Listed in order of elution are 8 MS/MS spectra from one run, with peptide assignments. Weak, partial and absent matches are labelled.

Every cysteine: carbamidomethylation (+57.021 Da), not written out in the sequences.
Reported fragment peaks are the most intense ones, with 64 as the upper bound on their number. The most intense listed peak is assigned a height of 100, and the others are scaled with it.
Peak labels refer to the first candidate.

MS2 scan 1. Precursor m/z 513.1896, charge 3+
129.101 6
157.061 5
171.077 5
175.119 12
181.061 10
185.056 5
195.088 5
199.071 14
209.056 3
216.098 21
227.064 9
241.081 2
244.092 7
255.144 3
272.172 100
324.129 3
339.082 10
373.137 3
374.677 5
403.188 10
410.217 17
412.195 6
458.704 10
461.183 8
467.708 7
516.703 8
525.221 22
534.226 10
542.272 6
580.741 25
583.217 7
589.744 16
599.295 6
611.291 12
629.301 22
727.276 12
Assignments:
y1 +R	175.119
y2 +P	272.172
y6	727.276
y8^2+ +GH	461.183
y10^2+ +DE	583.217
b2 +NE	244.092
b3 +E	373.137
y2-17	255.144
y5-98	542.272
y6-98	629.301
y8-98^2+	412.195
y9-18^2+	516.703
y10-98^2+	534.226
b2-17	227.064
a2	216.098
int GH	195.088
int EGH	324.129
Proposed peptide: NEEDEGHSNSS(ph)PR, 0.90; else NEEDEGHSNS(ph)SPR, 0.05
The doubt is over which residue is modified.
Bond coverage: 6 of 12
Observed mass: 1536.547 Da
Residues the ladder does not order: N1-E2, D4-E5, G6-H7, S8-S11

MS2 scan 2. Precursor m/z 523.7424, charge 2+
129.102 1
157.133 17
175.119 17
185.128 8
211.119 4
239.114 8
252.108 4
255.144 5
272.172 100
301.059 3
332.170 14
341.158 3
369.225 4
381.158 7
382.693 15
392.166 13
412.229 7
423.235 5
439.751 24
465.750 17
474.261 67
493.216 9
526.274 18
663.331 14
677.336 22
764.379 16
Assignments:
y1 +R	175.119
y2 +P	272.172
y6^2+	381.158
b2 +AL	185.128
b4 +TH	423.235
y2-17	255.144
y4-98	412.229
y5-98	526.274
y6-98	663.331
y6-98^2+	332.170
y7-98	764.379
y7-98^2+	382.693
b7-98	677.336
a2	157.133
int TH-28	211.119
int TH	239.114
int HN	252.108
Proposed peptide: ALTHNGT(ph)PR, 0.99
Bond coverage: 5 of 8
Observed mass: 1045.470 Da
Residues the ladder does not order: A1-L2, N5-T7

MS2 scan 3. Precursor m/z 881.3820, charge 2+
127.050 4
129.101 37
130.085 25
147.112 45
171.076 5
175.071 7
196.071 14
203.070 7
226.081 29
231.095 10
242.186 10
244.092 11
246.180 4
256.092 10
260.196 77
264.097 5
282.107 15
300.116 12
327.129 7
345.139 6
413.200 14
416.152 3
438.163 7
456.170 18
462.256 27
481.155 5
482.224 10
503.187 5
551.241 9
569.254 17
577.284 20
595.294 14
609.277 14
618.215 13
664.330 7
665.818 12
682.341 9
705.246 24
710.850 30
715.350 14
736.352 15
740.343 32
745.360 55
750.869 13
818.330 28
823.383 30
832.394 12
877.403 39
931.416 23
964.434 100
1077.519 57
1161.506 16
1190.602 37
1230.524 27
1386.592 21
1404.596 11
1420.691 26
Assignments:
y1 +K	147.112
y2 +I	260.196
y4 +SD	462.256
y5 +D	577.284
y6 +Y	740.343
y7 +H	877.403
y8 +S	964.434
y9 +L	1077.519
y10 +L	1190.602
y12 +TE	1420.691
y12^2+	710.850
b2 +SS	175.071
y1-18	129.101
y1-17	130.085
y2-18	242.186
y13-98^2+	745.360
b3-98	244.092
b4-98	345.139
b13-98	1404.596
prec-98^2+	832.394
int TE	231.095
int HYD	416.152
int YDSD	481.155
int SHYD	503.187
Proposed peptide: SSS(ph)TELLSHYDSDIK, 0.98
Bond coverage: 11 of 14
Observed mass: 1760.749 Da
Residues the ladder does not order: T4-E5, S12-D13

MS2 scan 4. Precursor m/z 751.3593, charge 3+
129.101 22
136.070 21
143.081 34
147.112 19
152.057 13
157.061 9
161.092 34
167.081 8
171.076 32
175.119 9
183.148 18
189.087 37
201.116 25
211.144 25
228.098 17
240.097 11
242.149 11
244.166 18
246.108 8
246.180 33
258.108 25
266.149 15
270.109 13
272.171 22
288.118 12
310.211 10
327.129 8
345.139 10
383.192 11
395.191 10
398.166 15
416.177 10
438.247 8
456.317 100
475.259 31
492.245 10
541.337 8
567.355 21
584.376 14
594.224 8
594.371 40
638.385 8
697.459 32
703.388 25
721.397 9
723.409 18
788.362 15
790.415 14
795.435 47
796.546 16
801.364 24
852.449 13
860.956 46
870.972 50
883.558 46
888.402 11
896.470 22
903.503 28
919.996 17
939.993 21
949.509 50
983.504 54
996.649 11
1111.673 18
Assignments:
y1 +K	147.112
y2 +V	246.180
y4 +PI	456.317
y5 +Q	584.376
y6 +I	697.459
y8 +SV	883.558
y9 +L	996.649
y10 +D	1111.673
b2 +ST	189.087
y1-18	129.101
y13-98^2+	723.409
y15-98^2+	795.435
y16-98^2+	860.956
y17-98^2+	896.470
y18-98^2+	939.993
y19-98^2+	983.504
b2-18	171.076
b3-18	258.108
b4-18	345.139
b5-18	416.177
a2	161.092
int PI-28	183.148
int PI	211.144
int SSA-18	228.098
int IQ	242.149
int SSA	246.108
int PIV	310.211
Proposed peptide: STSSAMSGS(ph)HQDLSVIQPIVK, 0.70; else STSSAMS(ph)GSHQDLSVIQPIVK, 0.30
The doubt is over which residue is modified.
Observed mass: 2251.056 Da

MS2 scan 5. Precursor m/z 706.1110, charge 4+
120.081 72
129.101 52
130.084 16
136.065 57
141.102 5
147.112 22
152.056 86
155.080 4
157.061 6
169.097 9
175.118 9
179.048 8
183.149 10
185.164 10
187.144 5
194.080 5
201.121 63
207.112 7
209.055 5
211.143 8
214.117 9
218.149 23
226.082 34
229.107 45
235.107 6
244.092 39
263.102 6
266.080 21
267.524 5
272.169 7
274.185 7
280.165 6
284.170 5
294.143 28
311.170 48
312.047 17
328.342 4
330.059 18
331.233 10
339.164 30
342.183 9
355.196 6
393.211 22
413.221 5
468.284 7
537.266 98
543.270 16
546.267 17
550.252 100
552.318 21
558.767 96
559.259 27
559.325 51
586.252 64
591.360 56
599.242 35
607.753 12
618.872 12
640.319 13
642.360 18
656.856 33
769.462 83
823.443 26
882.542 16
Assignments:
y1 +K	147.112
y2 +A	218.149
y3 +I	331.233
y5 +PM	559.325
y5^2+	280.165
y7 +PI	769.462
y8 +L	882.542
y11^2+ +PEK	618.872
b2 +EN	244.092
y1-18	129.101
y1-17	130.084
y2-17	201.121
b2-18	226.082
b3-18	339.164
int IPM	342.183
int PEK	355.196
int PMIA	413.221
int PIPMI	552.318
imm(F)	120.081
Proposed peptide: ENIVNSFTDKQQT(ph)PEKLPIPMIAK, 0.50; else ENIVNS(ph)FTDKQQTPEKLPIPMIAK, 0.30; else ENIVNSFT(ph)DKQQTPEKLPIPMIAK, 0.10
The doubt is over which residue is modified.
Observed mass: 2820.415 Da

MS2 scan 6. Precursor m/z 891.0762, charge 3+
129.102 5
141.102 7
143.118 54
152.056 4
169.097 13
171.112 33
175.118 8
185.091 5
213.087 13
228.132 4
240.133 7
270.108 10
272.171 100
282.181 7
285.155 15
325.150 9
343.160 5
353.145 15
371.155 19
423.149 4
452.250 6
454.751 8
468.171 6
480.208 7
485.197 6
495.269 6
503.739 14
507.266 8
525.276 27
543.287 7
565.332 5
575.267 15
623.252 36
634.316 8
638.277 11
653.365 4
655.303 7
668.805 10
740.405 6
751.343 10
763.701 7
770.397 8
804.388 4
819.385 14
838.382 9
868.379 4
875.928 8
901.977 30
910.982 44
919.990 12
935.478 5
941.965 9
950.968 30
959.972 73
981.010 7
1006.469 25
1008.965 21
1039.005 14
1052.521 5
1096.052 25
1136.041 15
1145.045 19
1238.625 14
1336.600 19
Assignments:
y1 +R	175.118
y2 +P	272.171
y5 +PSS(ph)	623.252
y6 +K	751.343
y7 +S	838.382
y9 +PA	1006.469
y9^2+	503.739
y16^2+	868.379
y19^2+ +PAL	1008.965
b2 +GL	171.112
b3 +N	285.155
b7	655.303
y5-98	525.276
y6-98	653.365
y7-98	740.405
y9-98^2+	454.751
y13-98	1336.600
y13-98^2+	668.805
y16-98^2+	819.385
y17-98^2+	875.928
y19-98^2+	959.972
y21-98^2+	1039.005
y23-98^2+	1145.045
b5-17	480.208
b7-17	638.277
a2	143.118
int PA-28	141.102
int PA	169.097
int PS	185.091
int PD	213.087
int LN	228.132
int PDG	270.108
int PAL	282.181
int PDGT	371.155
Proposed peptide: GLNPDGTPALSTLGGFS(ph)PASKPSS(ph)PR, 0.90; else GLNPDGTPALSTLGGFS(ph)PASKPS(ph)SPR, 0.05
The doubt is over which residue is modified.
Bond coverage: 10 of 25
Observed mass: 2670.207 Da
Residues the ladder does not order: G1-L2, P4-T7, P8-L10, S11-S17, P18-A19, P22-S24

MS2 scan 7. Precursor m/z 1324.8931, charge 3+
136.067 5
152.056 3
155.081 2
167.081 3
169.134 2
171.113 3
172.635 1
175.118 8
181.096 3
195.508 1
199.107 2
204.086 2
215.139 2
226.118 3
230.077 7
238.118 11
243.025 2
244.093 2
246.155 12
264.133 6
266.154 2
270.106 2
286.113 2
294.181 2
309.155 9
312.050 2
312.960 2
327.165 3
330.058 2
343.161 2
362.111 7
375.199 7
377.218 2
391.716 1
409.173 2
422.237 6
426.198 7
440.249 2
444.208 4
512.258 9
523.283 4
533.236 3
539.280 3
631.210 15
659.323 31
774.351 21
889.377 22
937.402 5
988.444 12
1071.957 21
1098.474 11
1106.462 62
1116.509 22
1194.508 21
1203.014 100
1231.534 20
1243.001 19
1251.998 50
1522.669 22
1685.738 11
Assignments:
y1 +R	175.118
y2 +A	246.155
y3 +E	375.199
y4 +H	512.258
y5 +F	659.323
y6 +D	774.351
y7 +D	889.377
y8 +V	988.444
y9 +Q	1116.509
y10 +D	1231.534
y12 +YQ	1522.669
y15^2+ +TSY	937.402
y18^2+ +PGD	1071.957
b3 +AGP	226.118
b4 +T	327.165
b5 +L	440.249
y19-98^2+	1106.462
b4-18	309.155
b5-18	422.237
b6-18	523.283
int GP	155.081
int LG	171.113
int PT-18	181.096
int PT	199.107
int TL	215.139
int EN	244.093
int PGD	270.106
int DQV	343.161
int PPS(ph)	362.111
int PPS(ph)PGD	631.210
Proposed peptide: AGPTLTDENGDDLGLPPS(ph)PGDTSYYQDQVDDFHEAR, 0.95
Bond coverage: 16 of 35
Observed mass: 3971.657 Da
Residues the ladder does not order: A1-P3, T6-S18, P19-D21, T22-Y24, Y25-Q26

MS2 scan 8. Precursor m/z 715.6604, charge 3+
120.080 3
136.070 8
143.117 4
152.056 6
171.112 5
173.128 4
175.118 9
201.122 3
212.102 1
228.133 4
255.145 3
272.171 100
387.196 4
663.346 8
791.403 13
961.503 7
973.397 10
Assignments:
y1 +R	175.118
y2 +P	272.171
y3 +D	387.196
y5 +YL	663.346
y6 +Q	791.403
y8 +AV	961.503
b2 +SL	201.122
y2-17	255.145
b10-98	973.397
a2	173.128
int GL-28	143.117
int GL	171.112
int VQ	228.133
Proposed peptide: SLS(ph)TNGENMGLAVQYLDPR, 0.55; else SLST(ph)NGENMGLAVQYLDPR, 0.30; else S(ph)LSTNGENMGLAVQYLDPR, 0.05
The doubt is over which residue is modified.
Observed mass: 2143.959 Da

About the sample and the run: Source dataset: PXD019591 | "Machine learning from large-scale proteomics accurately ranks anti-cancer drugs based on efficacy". Material from Homo sapiens was analysed. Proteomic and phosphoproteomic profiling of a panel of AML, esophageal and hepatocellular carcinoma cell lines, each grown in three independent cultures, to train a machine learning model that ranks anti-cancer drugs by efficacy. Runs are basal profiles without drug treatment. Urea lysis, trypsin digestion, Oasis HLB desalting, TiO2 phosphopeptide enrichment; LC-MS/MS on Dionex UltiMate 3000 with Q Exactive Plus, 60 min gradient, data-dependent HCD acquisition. Conditions of this sample: material: cancer cell line. Digested with trypsin. The mass spectrometer used for acquisition was Q Exactive Plus.